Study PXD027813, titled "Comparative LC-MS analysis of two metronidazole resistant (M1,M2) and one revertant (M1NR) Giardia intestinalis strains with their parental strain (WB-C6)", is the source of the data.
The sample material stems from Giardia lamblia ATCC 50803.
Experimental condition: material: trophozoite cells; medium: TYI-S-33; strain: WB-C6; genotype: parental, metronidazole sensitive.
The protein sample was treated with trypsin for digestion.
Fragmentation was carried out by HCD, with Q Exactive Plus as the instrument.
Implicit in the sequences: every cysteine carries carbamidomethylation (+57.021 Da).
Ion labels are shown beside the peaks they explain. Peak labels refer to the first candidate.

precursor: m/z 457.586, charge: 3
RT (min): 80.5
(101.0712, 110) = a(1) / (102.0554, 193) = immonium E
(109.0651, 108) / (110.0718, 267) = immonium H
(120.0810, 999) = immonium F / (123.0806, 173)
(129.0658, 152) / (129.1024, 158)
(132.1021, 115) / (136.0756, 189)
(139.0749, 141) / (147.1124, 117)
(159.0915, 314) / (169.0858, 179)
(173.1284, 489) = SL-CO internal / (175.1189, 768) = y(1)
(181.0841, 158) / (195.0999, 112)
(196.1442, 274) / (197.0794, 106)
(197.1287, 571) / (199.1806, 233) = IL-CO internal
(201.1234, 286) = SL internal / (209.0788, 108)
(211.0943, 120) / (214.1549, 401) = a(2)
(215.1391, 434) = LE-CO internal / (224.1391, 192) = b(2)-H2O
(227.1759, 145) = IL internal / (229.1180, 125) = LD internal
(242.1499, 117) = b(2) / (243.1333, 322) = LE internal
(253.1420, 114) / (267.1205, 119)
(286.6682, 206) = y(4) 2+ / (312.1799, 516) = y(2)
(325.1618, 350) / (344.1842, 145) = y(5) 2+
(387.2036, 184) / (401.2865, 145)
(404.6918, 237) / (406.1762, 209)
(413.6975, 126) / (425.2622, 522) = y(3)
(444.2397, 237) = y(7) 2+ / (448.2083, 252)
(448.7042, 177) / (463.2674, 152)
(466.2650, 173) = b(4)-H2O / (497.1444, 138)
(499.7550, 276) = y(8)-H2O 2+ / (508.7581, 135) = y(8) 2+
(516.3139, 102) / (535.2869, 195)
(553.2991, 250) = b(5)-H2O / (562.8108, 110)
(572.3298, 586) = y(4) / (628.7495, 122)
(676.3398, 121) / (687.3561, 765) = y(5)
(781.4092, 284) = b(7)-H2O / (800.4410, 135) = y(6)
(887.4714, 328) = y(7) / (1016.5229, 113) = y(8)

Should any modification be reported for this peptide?
No reportable modification.

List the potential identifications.
* QILESLDFLHR, probability 99%

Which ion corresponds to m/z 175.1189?
That peak, m/z 175.1189, is y(1): the last residue (R), charge 1+.

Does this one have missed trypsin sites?
There are none.

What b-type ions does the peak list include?
b2.

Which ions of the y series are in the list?
y1, y2, y3, y4, y5, y6, y7 and y8.